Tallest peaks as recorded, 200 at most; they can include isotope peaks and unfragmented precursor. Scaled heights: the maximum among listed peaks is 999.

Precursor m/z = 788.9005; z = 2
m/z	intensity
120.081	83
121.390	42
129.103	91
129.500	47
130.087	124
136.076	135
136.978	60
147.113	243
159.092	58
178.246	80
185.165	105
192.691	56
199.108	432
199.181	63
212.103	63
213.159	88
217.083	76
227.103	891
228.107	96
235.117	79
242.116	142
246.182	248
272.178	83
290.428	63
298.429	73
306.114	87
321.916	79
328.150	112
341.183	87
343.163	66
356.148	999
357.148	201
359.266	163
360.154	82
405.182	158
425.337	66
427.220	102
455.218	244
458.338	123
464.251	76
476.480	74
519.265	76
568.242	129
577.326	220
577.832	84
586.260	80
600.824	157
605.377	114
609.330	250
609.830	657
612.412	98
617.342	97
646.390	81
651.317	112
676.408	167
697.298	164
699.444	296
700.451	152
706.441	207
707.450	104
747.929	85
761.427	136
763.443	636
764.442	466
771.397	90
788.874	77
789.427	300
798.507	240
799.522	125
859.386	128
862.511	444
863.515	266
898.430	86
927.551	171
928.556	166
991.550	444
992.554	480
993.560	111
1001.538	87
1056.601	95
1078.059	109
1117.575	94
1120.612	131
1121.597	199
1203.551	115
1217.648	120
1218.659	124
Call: (-17.03)-QFTPEEVSAM(+15.99)VLVK
Assignment confidence: 99%
PTMs: cyclisation to pyroglutamate on the N-terminus and oxidation on M10
Formula: C71H113N15O23S
Monoisotopic mass: 1575.7854 Da
Precursor error: +0.6 ppm
Matched intensity: 55%
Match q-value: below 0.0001
Species: Caenorhabditis elegans
Order not shown by the fragments: Q1-T3, P4-E5
Fragment annotation: F immonium (120.08), y1-H2O+ (129.10), y1-NH3+ (130.09), y1+ (147.11), y2+ (246.18), int. SAM(+15.99) (306.11), int. TPE (328.15), int. PEE (356.15), int. PEE 13C (357.15), y3+ (359.27), b3+ (360.15), int. VSAM(+15.99) (405.18), int. PEEV (455.22), y4+ (458.34), b5-H2O+ (568.24), y11-CH4SO++ (577.33), y11-CH4SO++ 13C (577.83), b5+ (586.26), y5+ (605.38), y11++ (609.33), y6-CH4SO+ (612.41), y6+ (676.41), y7-CH4SO+ (699.44), y7-CH4SO+ 13C (700.45), y7+ (763.44), y7+ 13C (764.44), y8-CH4SO+ (798.51), y8+ (862.51), y8+ 13C (863.52), y9-CH4SO+ (927.55), y9-CH4SO+ 13C (928.56), y9+ (991.55), y9+ 13C (992.55), y9+ 13C2 (993.56), y10-CH4SO+ (1056.60), y11+ (1217.65), y11+ 13C (1218.66)

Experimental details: The biological source of the sample is Caenorhabditis elegans. Sample details: material: whole body; genotype: wild type; treatment: Pseudomonas lurida MYb11; time: 12 h post L4 (young adult); medium: peptone-free medium plates. Proteins were digested with trypsin. Fragment spectra were generated by HCD and measured on Orbitrap Fusion Lumos.